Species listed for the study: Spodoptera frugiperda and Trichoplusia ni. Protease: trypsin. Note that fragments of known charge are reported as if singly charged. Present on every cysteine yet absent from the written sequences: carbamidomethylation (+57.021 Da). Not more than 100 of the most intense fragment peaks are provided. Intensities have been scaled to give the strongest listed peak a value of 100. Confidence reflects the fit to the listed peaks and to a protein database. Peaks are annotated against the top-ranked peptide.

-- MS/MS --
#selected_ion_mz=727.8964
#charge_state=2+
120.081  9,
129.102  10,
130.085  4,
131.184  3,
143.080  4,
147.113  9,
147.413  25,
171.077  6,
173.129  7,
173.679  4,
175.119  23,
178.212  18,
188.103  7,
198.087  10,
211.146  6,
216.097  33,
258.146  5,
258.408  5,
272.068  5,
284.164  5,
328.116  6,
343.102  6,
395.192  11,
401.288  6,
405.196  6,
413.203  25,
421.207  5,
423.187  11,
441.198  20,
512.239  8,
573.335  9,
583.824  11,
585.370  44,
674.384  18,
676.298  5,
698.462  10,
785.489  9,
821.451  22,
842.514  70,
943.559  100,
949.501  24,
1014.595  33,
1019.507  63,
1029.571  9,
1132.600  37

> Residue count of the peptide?
Peptide length = 14 residues.

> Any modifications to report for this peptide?
Yes, the peptide is modified: cyclisation to pyroglutamate on the N-terminus.

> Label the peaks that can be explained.
175.119 y1; 211.146 int(LP); 258.146 int(GSL); 328.116 b3; 413.203 a4; 423.187 b4-18; 441.198 b4; 512.239 b5; 585.370 y5; 698.462 y6; 785.489 y7; 842.514 y8; 943.559 y9; 1014.595 y10

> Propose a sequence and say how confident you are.
[Gln->pyro-Glu]-QESLATGSLPITVR (very strong)

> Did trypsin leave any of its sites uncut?
The peptide contains none.

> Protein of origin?
DNA replication licensing factor MCM2 (LOC118277869, A0A2H1WC07, Spodoptera frugiperda), residues 722 to 735 (other genes whose proteins hold it: 2).